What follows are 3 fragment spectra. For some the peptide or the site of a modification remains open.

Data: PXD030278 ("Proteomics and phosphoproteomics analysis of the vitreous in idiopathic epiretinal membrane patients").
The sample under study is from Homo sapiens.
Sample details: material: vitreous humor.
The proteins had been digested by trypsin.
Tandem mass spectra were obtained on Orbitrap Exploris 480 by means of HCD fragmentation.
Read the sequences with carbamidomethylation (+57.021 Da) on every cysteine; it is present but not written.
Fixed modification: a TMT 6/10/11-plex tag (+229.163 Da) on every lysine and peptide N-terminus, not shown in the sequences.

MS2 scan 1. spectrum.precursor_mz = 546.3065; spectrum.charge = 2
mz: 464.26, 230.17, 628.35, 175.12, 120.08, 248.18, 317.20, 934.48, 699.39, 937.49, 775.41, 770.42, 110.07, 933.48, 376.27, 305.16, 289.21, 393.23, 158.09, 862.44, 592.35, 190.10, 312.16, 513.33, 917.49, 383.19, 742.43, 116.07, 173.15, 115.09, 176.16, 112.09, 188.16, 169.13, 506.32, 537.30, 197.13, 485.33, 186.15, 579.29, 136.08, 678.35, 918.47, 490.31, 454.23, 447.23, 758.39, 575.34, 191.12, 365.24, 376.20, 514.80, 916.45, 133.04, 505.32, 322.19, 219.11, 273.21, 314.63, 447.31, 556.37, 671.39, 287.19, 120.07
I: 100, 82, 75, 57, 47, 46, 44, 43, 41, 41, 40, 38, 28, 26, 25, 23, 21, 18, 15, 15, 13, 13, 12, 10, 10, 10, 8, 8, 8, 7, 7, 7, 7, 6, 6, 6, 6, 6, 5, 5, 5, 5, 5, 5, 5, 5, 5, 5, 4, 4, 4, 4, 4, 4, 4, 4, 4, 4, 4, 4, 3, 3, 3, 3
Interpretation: SPVDAAFR (prob. 0.99)
Modifications: only the fixed ones; Elemental formula: C46[13C]4H79N12[15N]O14; Error: +1.0 ppm; Explained intensity: 65%; Bonds covered: 7 of 7; Order not shown by the fragments: none
Assigned peaks: 464.26 [y4], 230.17 [whole tag], 628.35 [b4], 175.12 [y1], 120.08 [Imm-F], 317.20 [b1], 699.39 [b5], 775.41 [y7], 770.42 [b6], 305.16 [y2-NH3], 289.21 [a1], 158.09 [y1-NH3], 312.16 [internal PVD], 513.33 [b3], 917.49 [b7], 383.19 [internal PVDA], 742.43 [a6], 112.09 [Imm-R-NH3], 169.13 [internal PV-CO], 537.30 [parent-H2O++], 197.13 [internal PV], 485.33 [a3], 579.29 [y5], 678.35 [y6], 454.23 [internal PVDAA], 447.23 [y4-NH3], 758.39 [y7-NH3], 191.12 [internal AF-CO], 376.20 [y3-NH3], 322.19 [y2], 219.11 [internal AF], 671.39 [a5]

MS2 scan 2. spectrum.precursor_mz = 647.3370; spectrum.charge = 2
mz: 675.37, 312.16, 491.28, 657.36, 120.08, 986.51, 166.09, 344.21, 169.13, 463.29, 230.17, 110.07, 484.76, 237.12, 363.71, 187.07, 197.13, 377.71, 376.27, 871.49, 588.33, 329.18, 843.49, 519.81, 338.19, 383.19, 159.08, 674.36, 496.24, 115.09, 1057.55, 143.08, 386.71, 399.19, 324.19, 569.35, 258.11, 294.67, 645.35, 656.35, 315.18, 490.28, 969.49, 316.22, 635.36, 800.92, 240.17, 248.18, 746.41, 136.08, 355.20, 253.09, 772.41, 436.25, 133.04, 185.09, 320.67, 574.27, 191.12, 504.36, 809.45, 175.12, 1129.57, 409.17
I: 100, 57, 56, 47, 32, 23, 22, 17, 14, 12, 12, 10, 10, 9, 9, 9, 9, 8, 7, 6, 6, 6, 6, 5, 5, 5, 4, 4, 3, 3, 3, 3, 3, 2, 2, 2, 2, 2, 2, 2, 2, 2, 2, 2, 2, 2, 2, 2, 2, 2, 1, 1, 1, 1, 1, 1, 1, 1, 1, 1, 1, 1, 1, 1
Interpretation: NFPSPVDAAF (prob. 0.99)
Modifications: only the fixed ones; Elemental formula: C58[13C]4H89N12[15N]O17; Error: -0.7 ppm; Explained intensity: 82%; Bonds covered: 9 of 9; Order not shown by the fragments: none
Assigned peaks: 675.37 [b4], 312.16 [internal PVD], 491.28 [b2], 657.36 [b4-H2O], 120.08 [Imm-F], 986.51 [b7], 166.09 [y1], 344.21 [b1], 169.13 [internal PV-CO], 463.29 [a2], 230.17 [whole tag], 237.12 [y2], 187.07 [internal DA], 197.13 [internal PV], 871.49 [b6], 588.33 [b3], 843.49 [a6], 383.19 [internal PVDA], 159.08 [internal DA-CO], 496.24 [internal PSPVD], 115.09 [internal AA-CO], 1057.55 [b8], 143.08 [internal AA], 399.19 [internal SPVD], 258.11 [internal DAA], 969.49 [b7-NH3], 316.22 [a1], 772.41 [b5], 185.09 [internal PS]

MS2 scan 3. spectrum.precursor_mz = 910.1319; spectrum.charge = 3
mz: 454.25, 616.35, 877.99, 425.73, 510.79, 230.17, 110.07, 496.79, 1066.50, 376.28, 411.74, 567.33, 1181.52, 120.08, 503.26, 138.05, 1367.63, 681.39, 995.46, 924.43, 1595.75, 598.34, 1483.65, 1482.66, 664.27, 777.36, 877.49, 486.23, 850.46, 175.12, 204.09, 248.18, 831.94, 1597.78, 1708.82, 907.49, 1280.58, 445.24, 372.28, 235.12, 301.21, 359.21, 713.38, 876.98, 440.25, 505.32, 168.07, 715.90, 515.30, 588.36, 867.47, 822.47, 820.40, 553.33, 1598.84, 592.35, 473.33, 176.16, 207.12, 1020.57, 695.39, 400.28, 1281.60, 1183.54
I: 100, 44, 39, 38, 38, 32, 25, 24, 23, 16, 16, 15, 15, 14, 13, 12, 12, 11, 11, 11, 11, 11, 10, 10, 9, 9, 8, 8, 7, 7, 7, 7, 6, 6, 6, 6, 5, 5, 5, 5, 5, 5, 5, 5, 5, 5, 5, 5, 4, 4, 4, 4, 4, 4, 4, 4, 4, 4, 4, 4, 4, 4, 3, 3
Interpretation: no peptide assigned